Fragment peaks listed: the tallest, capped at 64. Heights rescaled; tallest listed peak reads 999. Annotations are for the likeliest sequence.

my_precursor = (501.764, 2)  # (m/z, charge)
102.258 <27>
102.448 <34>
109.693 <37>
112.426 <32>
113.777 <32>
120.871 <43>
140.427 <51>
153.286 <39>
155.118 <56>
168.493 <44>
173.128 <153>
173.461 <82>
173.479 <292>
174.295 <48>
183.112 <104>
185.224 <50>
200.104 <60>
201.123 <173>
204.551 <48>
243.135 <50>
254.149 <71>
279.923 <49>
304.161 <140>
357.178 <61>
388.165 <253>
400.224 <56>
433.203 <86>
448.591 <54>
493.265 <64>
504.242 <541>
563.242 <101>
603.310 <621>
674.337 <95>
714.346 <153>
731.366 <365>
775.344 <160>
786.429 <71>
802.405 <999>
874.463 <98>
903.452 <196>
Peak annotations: {"a2": 173.128, "b2-H2O": 183.112, "internal AQ": 200.104, "b2": 201.123, "b3-H2O": 254.149, "y2": 304.161, "y6-H2O++": 357.178, "y3": 433.203, "y4": 504.242, "y5": 603.310, "y6-NH3": 714.346, "y6": 731.366, "y7": 802.405, "y8": 903.452}
Hits:
  VTAQVAEER (very high)
Share of listed intensity explained: 65%; Protein match: Eukaryotic translation initiation factor 3 subunit B (tif302, B6K7M8); Measured neutral mass: 1001.513 Da

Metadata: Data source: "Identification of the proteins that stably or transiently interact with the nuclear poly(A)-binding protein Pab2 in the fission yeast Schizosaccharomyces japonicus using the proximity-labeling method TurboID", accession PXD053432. Sample source (organism): Schizosaccharomyces japonicus. The protein sample was treated with trypsin for digestion. For these measurements the instrument was Orbitrap Fusion and fragmentation was done by HCD.